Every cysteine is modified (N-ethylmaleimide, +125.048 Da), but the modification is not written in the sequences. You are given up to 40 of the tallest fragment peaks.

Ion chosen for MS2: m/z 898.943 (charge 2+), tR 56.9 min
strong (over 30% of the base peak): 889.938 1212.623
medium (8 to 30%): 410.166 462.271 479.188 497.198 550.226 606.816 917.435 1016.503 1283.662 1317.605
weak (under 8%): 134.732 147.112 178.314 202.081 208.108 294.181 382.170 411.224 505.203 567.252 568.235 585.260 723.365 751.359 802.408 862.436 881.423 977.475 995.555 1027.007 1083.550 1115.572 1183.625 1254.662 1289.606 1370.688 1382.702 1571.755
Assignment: (pyro)-QPSNSAPVVDSNGVPAFK
Match confidence: 90%
Other possibilities: none
Modified residues: cyclisation to pyroglutamate on the N-terminus
Elemental formula: C79H121N21O27
Calculated monoisotopic mass: 1795.8741 Da
Matched intensity: 84%
Neutral mass: 1795.871 Da
Residues the ladder does not order: Q1-N4, P7-V14, P15-A16
Peak assignments:
| m/z | ion |
|---|---|
| 147.112 | y1 |
| 202.081 | int SN |
| 294.181 | y2 |
| 382.170 | a4 |
| 410.166 | b4 |
| 411.224 | int PVVD |
| 462.271 | y4 |
| 479.188 | b5-H2O |
| 497.198 | b5 |
| 550.226 | b6-H2O |
| 568.235 | b6 |
| 606.816 | y12-NH3++ |
| 802.408 | y8-NH3 |
| 889.938 | prec-H2O++ |
| 917.435 | y9-NH3 |
| 1016.503 | y10-NH3 |
| 1115.572 | y11-NH3 |
| 1212.623 | y12-NH3 |
| 1283.662 | y13-NH3 |
| 1317.605 | b14-H2O |
| 1370.688 | y14-NH3 |
| 1571.755 | y16-NH3 |

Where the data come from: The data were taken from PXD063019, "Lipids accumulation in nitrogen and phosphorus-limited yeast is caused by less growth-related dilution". The study covers Yarrowia lipolytica and Rhodotorula toruloides. Sample details: strain: IFO0880; material: cells; method: label-free data-dependent acquisition, Orbitrap Fusion Lumos. The protease used was trypsin. Fragmented by HCD.